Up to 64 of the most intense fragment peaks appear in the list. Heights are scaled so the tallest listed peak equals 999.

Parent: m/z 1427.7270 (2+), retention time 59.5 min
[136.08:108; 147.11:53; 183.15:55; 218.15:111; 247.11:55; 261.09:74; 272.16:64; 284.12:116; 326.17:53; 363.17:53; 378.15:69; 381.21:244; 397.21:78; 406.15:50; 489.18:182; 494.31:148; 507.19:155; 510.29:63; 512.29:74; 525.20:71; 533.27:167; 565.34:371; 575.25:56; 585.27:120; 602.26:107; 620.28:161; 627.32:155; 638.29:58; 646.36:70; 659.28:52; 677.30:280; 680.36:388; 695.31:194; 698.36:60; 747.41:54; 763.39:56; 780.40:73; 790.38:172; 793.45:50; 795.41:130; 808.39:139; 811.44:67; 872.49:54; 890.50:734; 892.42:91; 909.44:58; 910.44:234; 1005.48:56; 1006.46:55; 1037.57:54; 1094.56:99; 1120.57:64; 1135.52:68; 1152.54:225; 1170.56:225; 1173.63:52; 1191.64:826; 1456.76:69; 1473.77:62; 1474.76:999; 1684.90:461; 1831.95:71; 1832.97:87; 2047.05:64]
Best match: EMYTLGITNFPIPGEPGFPLN[+0.9840]AIYAK (0.99)
Mods: deamidation on N21
Calculated monoisotopic mass: 2853.4299 Da
Mass error: +3.3 ppm
Share of listed intensity explained: 76%
Bond coverage: 17 of 25
Protein: Actin-related protein 2/3 complex subunit 3 (ARPC3, O15145)
Species: Homo sapiens
Fragment matches: 136.08 is imm(Y) | 147.11 is y(1) | 218.15 is y(2) | 261.09 is b(2) | 272.16 is int. TLG | 284.12 is int. PGE | 326.17 is int. PLN[+0.9840] | 363.17 is int. TNF | 381.21 is y(3) | 397.21 is int. IPGE | 406.15 is b(3)-H2O | 507.19 is b(4)-H2O | 510.29 is int. PLN[+0.9840]AI | 512.29 is int. PGFPL | 525.20 is b(4) | 565.34 is y(5) | 585.27 is int. PGEPGF | 620.28 is b(5)-H2O | 627.32 is int. PGFPLN[+0.9840] | 638.29 is b(5) | 677.30 is b(6)-H2O | 680.36 is y(6) | 695.31 is b(6) | 780.40 is a(7) | 790.38 is b(7)-H2O | 793.45 is y(7) | 808.39 is b(7) | 890.50 is y(8) | 909.44 is b(8) | 1006.46 is b(9)-NH3 | 1037.57 is y(9) | 1152.54 is b(10)-H2O | 1170.56 is b(10) | 1191.64 is y(11) | 1456.76 is y(14)-H2O | 1474.76 is y(14) | 1684.90 is y(16) | 2047.05 is y(19)

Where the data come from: This one is from Homo sapiens. Enzyme used for proteolysis: trypsin. The fragmentation method was HCD.